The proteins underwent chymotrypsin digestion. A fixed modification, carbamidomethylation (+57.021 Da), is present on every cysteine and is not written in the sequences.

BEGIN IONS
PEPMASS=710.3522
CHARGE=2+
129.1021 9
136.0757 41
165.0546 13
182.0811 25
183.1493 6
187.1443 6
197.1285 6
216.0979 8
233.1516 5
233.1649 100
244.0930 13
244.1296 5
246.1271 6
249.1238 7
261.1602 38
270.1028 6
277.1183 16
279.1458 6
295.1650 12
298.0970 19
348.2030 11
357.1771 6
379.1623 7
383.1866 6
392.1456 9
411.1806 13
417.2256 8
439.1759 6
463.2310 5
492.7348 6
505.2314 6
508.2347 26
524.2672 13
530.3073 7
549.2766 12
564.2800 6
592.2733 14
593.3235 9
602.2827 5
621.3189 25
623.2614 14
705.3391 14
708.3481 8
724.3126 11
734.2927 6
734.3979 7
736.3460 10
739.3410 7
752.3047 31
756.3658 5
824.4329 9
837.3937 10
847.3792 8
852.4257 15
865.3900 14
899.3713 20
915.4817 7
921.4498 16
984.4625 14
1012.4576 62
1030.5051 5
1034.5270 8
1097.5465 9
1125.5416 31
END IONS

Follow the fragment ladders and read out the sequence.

From precursor m/z 710.3522 and charge 2+, the neutral mass comes to 1418.690 Da.

The y series is read from the C-terminus and starts from water plus a proton (19.018):
y1 182.0811: +163.0633 = Y
y2 295.1650: +113.0839 = L/I
y ion 705.3391: +410.1741 = a stretch of undetermined residues
y ion 915.4817: +210.1426 = a gap that fits L/I + P (order open)
y ion 1030.5051: +115.0234 = D
Mass difference, last y ion to MH+: 389.19 = a stretch of undetermined residues

b series, N-terminal end first, starting from the mass of a proton (1.007):
b2 261.1602: +260.1529 = a gap that fits F + L/I (order open)
b4 505.2314: +244.0712 = a gap that fits D + E, or M(+15.99) + P (order open)
b5 602.2827: +97.0513 = P
b7 852.4257: +250.1430 = a gap that fits H + L/I (order open)
b8 1012.4576: +160.0319 = C(+57.02)
b9 1125.5416: +113.0840 = L/I
From the end of the b ladder to the whole peptide (MH+, less water): 276.14 = a gap that fits L/I + Y (order open)

Across the two ladders, b 261.1602 to the complement of y 1030.5051: 129.04 = E
Across the two ladders, b 602.2827 to the complement of y 705.3391: 113.08 = L/I
Across the two ladders, b 852.4257 to the complement of y 705.3391: 137.06 = H

Combined: [260.1529 Da]EDPLHCLLY. These steps give only the mass of each gap. L is written for L/I.

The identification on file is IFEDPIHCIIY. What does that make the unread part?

- IF: calculated 260.152, observed 260.1529
Whole peptide: calculated 1418.690 Da, measured 1418.690.

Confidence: 99%
Fragment assignments: {"182.0811": "y1+", "295.1650": "y2+", "705.3391": "y5+", "915.4817": "y7+", "1030.5051": "y8+", "261.1602": "b2+", "505.2314": "b4+", "602.2827": "b5+", "852.4257": "b7+", "1012.4576": "b8+", "1125.5416": "b9+", "233.1649": "a2+", "824.4329": "a7+", "984.4625": "a8+", "1097.5465": "a9+", "249.1238": "int FE-CO", "270.1028": "int HC-CO", "277.1183": "int FE", "298.0970": "int HC", "348.2030": "int PIH", "392.1456": "int FED", "411.1806": "int IHC", "463.2310": "int DPIH", "508.2347": "int PIHC", "524.2672": "int IHCI", "621.3189": "int PIHCI", "734.3979": "int PIHCII", "136.0757": "imm. Y"}